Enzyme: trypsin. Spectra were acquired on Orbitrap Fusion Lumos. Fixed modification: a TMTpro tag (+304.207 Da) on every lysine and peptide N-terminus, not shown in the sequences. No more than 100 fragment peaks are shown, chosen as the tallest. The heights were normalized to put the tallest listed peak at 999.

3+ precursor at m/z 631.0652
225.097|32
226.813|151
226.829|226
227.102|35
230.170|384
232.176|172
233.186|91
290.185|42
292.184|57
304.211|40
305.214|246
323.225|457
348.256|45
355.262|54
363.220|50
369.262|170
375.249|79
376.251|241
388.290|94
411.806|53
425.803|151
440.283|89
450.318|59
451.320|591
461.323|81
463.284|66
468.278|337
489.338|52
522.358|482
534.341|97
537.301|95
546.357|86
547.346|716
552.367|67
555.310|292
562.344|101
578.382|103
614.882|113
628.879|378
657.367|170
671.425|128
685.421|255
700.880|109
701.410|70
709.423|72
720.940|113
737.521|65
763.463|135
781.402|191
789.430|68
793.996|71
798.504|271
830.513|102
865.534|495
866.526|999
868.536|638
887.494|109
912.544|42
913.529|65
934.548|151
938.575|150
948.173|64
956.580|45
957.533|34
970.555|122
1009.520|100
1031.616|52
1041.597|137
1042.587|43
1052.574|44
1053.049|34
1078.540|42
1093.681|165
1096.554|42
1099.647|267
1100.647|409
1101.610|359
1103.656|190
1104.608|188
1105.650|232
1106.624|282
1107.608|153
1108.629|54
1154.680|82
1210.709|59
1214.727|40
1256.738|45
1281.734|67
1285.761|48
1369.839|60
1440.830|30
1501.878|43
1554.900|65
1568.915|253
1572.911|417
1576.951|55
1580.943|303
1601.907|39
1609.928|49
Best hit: KIAGDYIAK (confidence 99%)
Formula: C69[13C]21H150N14[15N]6O22 | Calculated monoisotopic mass: 1890.1760 Da | Precursor error: -1.2 ppm | Bonds covered: 8 of 8 | Precursor neutral mass: 1890.174 Da | Specificity: one end was not made by the enzyme | Order not fixed by the main ion series: none
Fragment ions:
- 305.214: whole tag
- 369.262: b1++
- 425.803: b2++
- 451.320: y1
- 461.323: b3++
- 522.358: y2
- 547.346: b5++
- 628.879: b6++
- 685.421: b7++
- 720.940: b8++
- 737.521: b1
- 798.504: y4
- 913.529: y5
- 970.555: y6
- 1041.597: y7
- 1093.681: b5
- 1154.680: y8
- 1369.839: b7